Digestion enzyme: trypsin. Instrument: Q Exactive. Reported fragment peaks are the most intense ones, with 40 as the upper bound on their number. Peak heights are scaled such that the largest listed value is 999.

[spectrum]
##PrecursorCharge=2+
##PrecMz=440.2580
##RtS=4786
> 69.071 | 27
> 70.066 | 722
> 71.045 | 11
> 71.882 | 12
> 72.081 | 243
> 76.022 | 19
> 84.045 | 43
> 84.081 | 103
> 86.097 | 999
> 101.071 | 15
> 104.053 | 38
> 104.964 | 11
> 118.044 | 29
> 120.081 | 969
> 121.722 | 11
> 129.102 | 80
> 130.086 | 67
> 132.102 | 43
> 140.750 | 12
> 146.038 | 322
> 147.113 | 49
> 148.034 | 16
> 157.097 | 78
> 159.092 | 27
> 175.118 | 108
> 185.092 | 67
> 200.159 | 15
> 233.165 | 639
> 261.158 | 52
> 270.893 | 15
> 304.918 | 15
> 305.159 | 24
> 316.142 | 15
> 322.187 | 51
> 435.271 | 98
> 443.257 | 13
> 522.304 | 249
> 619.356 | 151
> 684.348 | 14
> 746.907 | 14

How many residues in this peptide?
It has 7 residues.

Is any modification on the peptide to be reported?
None.

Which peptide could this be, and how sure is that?
LFPSIFR [confident, 99%]

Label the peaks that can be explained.
y1 = 175.12; y2 = 322.19; y3 = 435.27; y4 = 522.30; y5 = 619.36; b2 = 261.16; y2-NH3 = 305.16; a2 = 233.17; int. PS-CO = 157.10; int. PS = 185.09; immonium P = 70.07; immonium L/I = 86.10; immonium F = 120.08

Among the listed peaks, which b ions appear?
b2.

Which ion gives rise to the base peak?
Peak at m/z 86.097, assigned immonium L/I: the immonium ion of leucine or isoleucine.

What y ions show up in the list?
y1, y2, y3, y4 and y5.

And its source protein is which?
Glucose-6-phosphate 1-dehydrogenase (zwf_4, A0AAX6BSC0), residues 24 to 30; number of other genes with the same peptide: 1.